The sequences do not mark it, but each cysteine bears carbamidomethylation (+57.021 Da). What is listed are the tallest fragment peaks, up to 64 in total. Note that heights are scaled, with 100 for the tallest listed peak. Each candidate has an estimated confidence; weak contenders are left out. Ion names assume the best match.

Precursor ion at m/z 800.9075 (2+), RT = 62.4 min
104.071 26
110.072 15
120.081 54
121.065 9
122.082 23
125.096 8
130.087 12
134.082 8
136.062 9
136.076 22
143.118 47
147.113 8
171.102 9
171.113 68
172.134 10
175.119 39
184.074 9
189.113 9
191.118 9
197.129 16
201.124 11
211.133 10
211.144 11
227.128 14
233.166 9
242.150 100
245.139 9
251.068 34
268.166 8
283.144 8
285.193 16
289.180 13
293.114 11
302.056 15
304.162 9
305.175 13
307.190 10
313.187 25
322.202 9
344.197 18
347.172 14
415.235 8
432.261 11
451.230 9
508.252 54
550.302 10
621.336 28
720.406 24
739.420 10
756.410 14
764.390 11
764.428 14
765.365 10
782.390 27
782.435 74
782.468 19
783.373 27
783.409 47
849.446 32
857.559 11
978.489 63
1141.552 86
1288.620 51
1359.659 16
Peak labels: 175.119 [y1+ +R], 304.162 [y2+ +E], 451.230 [y3+ +F], 508.252 [y4+ +G], 621.336 [y5+ +L], 720.406 [y6+ +V], 849.446 [y7+ +E], 978.489 [y8+ +E], 1141.552 [y9+ +Y], 1288.620 [y10+ +F], 1359.659 [y11+ +A], 171.113 [b2+ +GL], 242.150 [b3+ +A], 313.187 [b4+ +A], 143.118 [a2+], 285.193 [a4+], 293.114 [int. YE], 120.081 [imm(F)], 136.076 [imm(Y)]
Putative peptide: GLAAFYEEVLGFER
Estimated probability: 0.99
Precursor mass error: +4.5 ppm; Intensity explained: 53%; Bond coverage: 12 of 13; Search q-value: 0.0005

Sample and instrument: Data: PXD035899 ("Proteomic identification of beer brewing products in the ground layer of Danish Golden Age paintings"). Experimental condition: material: painting ground layer (canvas). The protease used was trypsin. The instrument in this experiment was Q Exactive HF; ions were fragmented by HCD.